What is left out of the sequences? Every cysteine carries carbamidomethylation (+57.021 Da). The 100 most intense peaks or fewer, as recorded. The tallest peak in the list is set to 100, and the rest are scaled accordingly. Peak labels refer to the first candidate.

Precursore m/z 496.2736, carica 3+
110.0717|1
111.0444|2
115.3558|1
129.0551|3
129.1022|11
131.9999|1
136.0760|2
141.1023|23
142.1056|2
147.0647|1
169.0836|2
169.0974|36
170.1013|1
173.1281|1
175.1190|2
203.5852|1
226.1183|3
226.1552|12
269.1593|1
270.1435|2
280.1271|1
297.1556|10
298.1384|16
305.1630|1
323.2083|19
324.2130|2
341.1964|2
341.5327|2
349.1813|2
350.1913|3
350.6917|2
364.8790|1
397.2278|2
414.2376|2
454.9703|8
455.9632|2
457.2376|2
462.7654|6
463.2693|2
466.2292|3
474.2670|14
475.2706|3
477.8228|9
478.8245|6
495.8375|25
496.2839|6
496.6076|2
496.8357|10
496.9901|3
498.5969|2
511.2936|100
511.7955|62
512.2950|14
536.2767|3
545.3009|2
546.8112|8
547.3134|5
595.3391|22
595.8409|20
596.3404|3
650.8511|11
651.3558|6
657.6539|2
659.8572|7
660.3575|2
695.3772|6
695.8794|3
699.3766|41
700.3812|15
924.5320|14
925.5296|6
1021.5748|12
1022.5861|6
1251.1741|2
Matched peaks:
- y(1) +R, 175.1190
- y(4) +PTT, 474.2670
- y(6) +PQ, 699.3766
- y(6)^2, 350.1913
- y(7)^2 +K, 414.2376
- y(8) +P, 924.5320
- y(8)^2, 462.7654
- y(9) +P, 1021.5748
- y(9)^2, 511.2936
- y(10)^2 +A, 546.8112
- y(11)^2 +P, 595.3391
- y(11)^3, 397.2278
- y(12)^2 +Q(+0.98), 659.8572
- y(13)^2 +A, 695.3772
- b(2) +PA, 169.0974
- b(3) +Q(+0.98), 298.1384
- b(5) +PA, 466.2292
- y(4)-NH3, 457.2376
- y(12)-H2O^2, 650.8511
- b(3)-H2O, 280.1271
- a(2), 141.1023
- a(3), 270.1435
- internal-PQ, 226.1183
- internal-PK, 226.1552
- internal-PPK, 323.2083
- a(2) M+1, 142.1056
- b(2) M+1, 170.1013
- internal-PPK M+1, 324.2130
- y(6)^2 M+1, 350.6917
- y(8)^2 M+1, 463.2693
- y(4) M+1, 475.2706
- y(9)^2 M+1, 511.7955
- y(9)^2 M+2, 512.2950
- y(10)^2 M+1, 547.3134
- y(11)^2 M+1, 595.8409
- y(11)^2 M+2, 596.3404
- y(12)-H2O^2 M+1, 651.3558
- y(12)^2 M+1, 660.3575
- y(13)^2 M+1, 695.8794
- y(6) M+1, 700.3812
- y(8) M+1, 925.5296
- y(9) M+1, 1022.5861
Interpretation: PAQ(+0.98)PAPPKPQPTTR
Probability correct: 0.99
Formula: C66H107N19O20; Precursor error: +3.4 ppm; Matched intensity: 80%; Bond coverage: 10 of 13; Protein match: Coagulation factor XII (F12, P00748); Order not fixed by the main ion series: P9-Q10, P11-T13

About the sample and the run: The sample derives from Homo sapiens. The fragments were produced by HCD.